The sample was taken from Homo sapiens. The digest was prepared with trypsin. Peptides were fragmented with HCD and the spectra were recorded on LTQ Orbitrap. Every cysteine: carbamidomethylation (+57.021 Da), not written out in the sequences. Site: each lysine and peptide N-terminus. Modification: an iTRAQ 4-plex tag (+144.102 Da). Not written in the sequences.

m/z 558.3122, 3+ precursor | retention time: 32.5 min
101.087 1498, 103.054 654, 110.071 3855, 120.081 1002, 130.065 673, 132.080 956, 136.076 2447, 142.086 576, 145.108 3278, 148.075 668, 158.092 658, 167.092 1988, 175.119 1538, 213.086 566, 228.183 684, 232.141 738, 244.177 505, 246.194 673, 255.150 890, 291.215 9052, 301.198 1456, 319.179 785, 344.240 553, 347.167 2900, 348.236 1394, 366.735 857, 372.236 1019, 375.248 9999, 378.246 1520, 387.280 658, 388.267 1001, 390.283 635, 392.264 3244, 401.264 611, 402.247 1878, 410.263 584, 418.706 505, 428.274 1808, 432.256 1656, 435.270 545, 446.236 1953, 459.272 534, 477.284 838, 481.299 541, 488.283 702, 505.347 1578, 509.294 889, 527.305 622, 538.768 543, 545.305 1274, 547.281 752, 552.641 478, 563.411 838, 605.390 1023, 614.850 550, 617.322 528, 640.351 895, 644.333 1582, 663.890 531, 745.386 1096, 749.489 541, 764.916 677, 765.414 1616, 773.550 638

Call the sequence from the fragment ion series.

The precursor's neutral mass is 1671.915 Da, given m/z 558.3122 and charge 3+.

y ladder as read from the C-terminus, with water plus a proton (19.018) as the base:
y1 291.215: +272.197 = K(+144.10)
y2 563.411: +272.196 = K(+144.10)
y3 749.489: +186.078 = W
From the last y ion up to MH+: 923.43 = a gap, left open

The b ions, taken from the N-terminus, build up from a proton (1.007):
b1 232.141: +231.134 = S with the terminal +144.10
b2 347.167: +115.026 = D
b3 446.236: +99.069 = V
b4 545.305: +99.069 = V

From b 545.305, y 749.489 and the neutral mass: 379.14 = a gap, left open

Sequence with mass gaps: SDVV<gap 379.14>WKK.

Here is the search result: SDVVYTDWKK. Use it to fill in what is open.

YTD weighs 379.138, for the gap of 379.14.
Its calculated mass is 1671.920 Da, and the precursor gives 1671.915.

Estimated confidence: 99%
Peak labels: 136.076: Imm-Y | 145.108: whole tag | 232.141: b1+ | 291.215: y1+ | 347.167: b2+ | 366.735: y3-NH3++ | 375.248: y3++ | 446.236: b3+ | 545.305: b4+ | 552.641: prec-NH3+++ | 563.411: y2+ | 663.890: y8++ | 749.489: y3+